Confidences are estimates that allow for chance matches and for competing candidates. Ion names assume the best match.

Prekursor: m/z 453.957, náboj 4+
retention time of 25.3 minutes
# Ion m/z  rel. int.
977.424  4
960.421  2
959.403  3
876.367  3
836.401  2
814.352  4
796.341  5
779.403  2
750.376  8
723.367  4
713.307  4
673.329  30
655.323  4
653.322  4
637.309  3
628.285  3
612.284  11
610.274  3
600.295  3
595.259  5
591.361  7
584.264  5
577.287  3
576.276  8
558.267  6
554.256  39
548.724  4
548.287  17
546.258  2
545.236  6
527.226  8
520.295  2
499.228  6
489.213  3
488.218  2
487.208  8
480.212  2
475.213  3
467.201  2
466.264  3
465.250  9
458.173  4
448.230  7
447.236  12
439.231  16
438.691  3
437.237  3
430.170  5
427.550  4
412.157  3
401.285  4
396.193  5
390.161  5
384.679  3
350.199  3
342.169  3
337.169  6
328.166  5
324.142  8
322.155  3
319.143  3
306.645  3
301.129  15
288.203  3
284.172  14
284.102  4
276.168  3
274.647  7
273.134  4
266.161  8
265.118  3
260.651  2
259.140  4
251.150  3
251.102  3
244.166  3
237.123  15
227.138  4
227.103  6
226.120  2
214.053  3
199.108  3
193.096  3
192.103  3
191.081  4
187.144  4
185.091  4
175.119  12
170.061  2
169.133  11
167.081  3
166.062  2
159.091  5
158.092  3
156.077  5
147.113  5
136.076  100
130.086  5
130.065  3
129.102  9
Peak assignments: 147.113 (y1); 284.172 (y2); 447.236 (y3); 576.276 (y4); 673.329 (y5); 337.169 (y5(2+)); 836.401 (y6); 487.208 (b3); 600.295 (b4); 876.367 (b6); 438.691 (b6(2+)); 977.424 (b7); 489.213 (b7(2+)); 129.102 (y1-H2O); 130.086 (y1-NH3); 266.161 (y2-H2O); 558.267 (y4-H2O); 655.323 (y5-H2O); 328.166 (y5-H2O(2+)); 959.403 (b7-H2O); 480.212 (b7-H2O(2+)); 322.155 (a2); 430.170 (int(EYH)); 527.226 (int(HLM[+15.9949]E)); 584.264 (int(WHLM[+15.9949])); 136.076 (immonium Y); 159.091 (immonium W)
Peptide: YWHLM[+15.9949]ETYPEYHK [secure]
PTMs: oxidation on M5 | Molecular formula: C86H113N19O23S | Theoretical neutral mass: 1811.7977 Da | Intensity explained: 41% | Backbone bonds with an ion: 9 of 12 | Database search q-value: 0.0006 | Protein: Larval serum protein 2 (Lsp2, Q24388) | Protein positions: 420-432 | Protein's organism: Drosophila melanogaster | Order taken from the database: Y1-H3, M5-E6

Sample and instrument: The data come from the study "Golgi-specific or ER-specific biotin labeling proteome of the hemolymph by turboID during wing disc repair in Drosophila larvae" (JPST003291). The sample material stems from Drosophila melanogaster. The sample: material: larval hemolymph; genotype: fat body Mgat2-V5-TurboID (Golgi-targeted); treatment: wing disc ablation. The digesting enzyme was trypsin. The instrument was Q Exactive, and the fragmentation method was HCD.